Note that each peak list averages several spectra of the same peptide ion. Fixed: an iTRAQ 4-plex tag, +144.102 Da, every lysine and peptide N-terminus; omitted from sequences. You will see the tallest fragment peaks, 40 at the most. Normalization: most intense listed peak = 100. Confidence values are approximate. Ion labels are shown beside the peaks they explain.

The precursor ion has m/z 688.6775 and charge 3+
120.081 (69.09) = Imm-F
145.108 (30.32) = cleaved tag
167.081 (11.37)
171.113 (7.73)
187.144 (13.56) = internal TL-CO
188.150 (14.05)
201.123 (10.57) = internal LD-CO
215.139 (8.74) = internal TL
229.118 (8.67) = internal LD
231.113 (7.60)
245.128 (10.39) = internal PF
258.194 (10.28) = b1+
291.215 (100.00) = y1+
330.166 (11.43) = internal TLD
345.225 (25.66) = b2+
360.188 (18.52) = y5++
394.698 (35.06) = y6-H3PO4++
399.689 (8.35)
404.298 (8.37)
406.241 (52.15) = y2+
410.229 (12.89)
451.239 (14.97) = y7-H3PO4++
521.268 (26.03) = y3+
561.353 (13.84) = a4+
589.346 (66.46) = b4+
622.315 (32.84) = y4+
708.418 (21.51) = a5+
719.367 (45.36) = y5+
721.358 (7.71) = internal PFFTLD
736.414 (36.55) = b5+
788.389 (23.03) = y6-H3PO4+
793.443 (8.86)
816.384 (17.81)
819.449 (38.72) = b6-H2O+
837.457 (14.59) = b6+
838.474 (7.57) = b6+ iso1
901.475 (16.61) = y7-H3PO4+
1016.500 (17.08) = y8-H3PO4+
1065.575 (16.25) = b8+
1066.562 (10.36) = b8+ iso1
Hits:
  LSPFFTLDLS(+79.97)PTDDK (99%)
Mods: phosphorylation on S10; Molecular formula: C86[13C]6H143N18[15N]2O31P; Monoisotopic mass: 2063.0108 Da; Share of listed intensity explained: 89%; From protein: Rho GTPase-activating protein 32 (Arhgap32, Q811P8); Taxon: Mus musculus

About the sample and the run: The sample is from Mus musculus. Ion dissociation was performed by HCD.